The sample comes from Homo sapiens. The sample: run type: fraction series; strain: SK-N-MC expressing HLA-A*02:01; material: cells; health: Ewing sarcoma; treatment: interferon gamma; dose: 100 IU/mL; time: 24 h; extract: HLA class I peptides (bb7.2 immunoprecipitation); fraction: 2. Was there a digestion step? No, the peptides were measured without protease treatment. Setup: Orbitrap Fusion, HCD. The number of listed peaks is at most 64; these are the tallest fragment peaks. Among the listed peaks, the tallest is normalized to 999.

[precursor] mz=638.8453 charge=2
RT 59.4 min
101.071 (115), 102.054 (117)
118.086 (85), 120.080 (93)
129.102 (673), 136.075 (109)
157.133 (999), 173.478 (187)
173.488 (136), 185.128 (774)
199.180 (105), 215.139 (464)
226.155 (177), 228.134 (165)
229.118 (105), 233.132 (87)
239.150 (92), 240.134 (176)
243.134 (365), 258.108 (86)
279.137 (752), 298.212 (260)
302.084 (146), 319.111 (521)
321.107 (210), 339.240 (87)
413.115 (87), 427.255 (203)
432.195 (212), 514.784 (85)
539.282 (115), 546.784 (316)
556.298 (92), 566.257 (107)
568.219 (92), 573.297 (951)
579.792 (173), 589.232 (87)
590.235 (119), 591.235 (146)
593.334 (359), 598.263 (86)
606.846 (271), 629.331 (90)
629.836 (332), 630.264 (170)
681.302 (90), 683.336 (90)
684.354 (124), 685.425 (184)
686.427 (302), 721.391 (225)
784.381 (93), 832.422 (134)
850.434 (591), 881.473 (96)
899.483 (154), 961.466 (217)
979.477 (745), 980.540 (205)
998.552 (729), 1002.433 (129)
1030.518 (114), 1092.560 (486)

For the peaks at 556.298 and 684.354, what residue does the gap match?
Spacing 128.056 -> glutamine (Q), residue mass 128.059.

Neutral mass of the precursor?
Neutral mass: 1275.676 Da; formula: (m/z − 1.00728) × 2.

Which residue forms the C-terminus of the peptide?
That is leucine or isoleucine (L/I).

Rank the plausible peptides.
ALLEEQKSVM[Oxidation]L (prob. 99%)

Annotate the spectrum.
| m/z | ion |
|---|---|
| 101.07 | imm Q |
| 102.05 | imm E |
| 157.13 | a2 |
| 185.13 | b2 |
| 215.14 | y2-CH4SO |
| 243.13 | internal LE |
| 258.11 | internal EQ |
| 279.14 | y2 |
| 298.21 | b3 |
| 427.26 | b4 |
| 514.78 | y9-CH4SO^2+ |
| 546.78 | y9^2+ |
| 556.30 | b5 |
| 573.30 | b10^2+ |
| 593.33 | y5 |
| 606.85 | precursor-CH4SO^2+ |
| 629.84 | precursor-H2O^2+ |
| 684.35 | b6 |
| 721.39 | y6 |
| 832.42 | y7-H2O |
| 850.43 | y7 |
| 881.47 | b8-H2O |
| 899.48 | b8 |
| 961.47 | y8-H2O |
| 979.48 | y8 |
| 980.54 | b9-H2O |
| 998.55 | b9 |
| 1092.56 | y9 |

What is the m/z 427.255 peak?
m/z 427.255, ion b4, the first 4 residues (ALLE), charge 1+.

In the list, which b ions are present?
b2, b3, b4, b5, b6, b8, b9 and b10.